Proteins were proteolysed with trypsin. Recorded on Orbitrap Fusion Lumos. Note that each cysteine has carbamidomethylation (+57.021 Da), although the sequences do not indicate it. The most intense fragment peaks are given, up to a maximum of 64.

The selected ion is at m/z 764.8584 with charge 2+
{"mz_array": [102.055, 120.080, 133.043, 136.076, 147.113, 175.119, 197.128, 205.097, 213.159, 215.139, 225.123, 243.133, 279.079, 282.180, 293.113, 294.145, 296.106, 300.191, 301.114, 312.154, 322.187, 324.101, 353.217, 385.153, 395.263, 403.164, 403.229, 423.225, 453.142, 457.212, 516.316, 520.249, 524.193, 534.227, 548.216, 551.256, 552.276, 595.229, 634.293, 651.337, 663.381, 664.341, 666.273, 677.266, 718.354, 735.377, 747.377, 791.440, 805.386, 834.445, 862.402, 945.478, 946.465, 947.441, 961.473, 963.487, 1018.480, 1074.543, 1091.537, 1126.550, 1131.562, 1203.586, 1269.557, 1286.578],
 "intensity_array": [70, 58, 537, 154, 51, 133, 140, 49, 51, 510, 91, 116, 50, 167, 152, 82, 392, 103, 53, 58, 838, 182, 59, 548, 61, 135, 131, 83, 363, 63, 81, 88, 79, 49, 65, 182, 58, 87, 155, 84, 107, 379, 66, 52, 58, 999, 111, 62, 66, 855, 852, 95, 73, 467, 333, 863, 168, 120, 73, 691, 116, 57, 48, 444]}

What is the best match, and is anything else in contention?
EICYEVALNDFR - 0.99

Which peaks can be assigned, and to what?
175.12 is y1; 322.19 is y2; 551.26 is y4; 664.34 is y5; 735.38 is y6; 834.45 is y7; 963.49 is y8; 1126.55 is y9; 1286.58 is y10; 243.13 is b2; 403.16 is b3; 534.23 is y4-NH3; 718.35 is y6-NH3; 945.48 is y8-H2O; 946.47 is y8-NH3; 1269.56 is y10-NH3; 225.12 is b2-H2O; 385.15 is b3-H2O; 548.22 is b4-H2O; 102.06 is a1; 215.14 is a2; 293.11 is YE internal; 296.11 is CY-CO internal; 324.10 is CY internal; 453.14 is CYE internal; 120.08 is imm F; 133.04 is imm C(cam); 136.08 is imm Y

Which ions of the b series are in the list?
b2 and b3.